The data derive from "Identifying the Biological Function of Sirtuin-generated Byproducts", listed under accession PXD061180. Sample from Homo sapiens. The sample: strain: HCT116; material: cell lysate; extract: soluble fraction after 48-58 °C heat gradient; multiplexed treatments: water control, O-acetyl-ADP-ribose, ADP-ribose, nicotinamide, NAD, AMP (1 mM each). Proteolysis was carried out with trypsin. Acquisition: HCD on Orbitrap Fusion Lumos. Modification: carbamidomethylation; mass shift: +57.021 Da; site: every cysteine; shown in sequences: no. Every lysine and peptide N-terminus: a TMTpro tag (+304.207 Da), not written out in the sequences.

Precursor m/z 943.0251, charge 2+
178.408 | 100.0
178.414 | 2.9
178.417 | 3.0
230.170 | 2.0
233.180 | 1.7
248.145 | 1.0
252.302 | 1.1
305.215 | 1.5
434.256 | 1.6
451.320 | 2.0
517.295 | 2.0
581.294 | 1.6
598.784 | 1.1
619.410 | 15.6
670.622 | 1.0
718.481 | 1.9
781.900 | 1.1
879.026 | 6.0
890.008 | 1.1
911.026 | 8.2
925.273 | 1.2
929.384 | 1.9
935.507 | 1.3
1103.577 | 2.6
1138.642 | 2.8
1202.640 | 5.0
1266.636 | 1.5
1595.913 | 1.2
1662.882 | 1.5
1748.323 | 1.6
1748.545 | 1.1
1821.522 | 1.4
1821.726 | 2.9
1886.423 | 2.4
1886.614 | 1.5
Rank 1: EM[+15.9949]PM[+15.9949]QTLVPAK (90%)
Mods: oxidation on M2 and oxidation on M4
From protein: Prosaposin (PSAP, P07602)
Position in protein: 276-286
Organism: Homo sapiens
Matched peaks: cleaved tag = 305.215, b1 = 434.256, y1 = 451.320, b2-CH4SO = 517.295, b2 = 581.294, y3 = 619.410, y4 = 718.481, parent-CH4SO 2+ = 911.026, b7-CH4SO = 1103.577, b8-CH4SO = 1202.640, b8 = 1266.636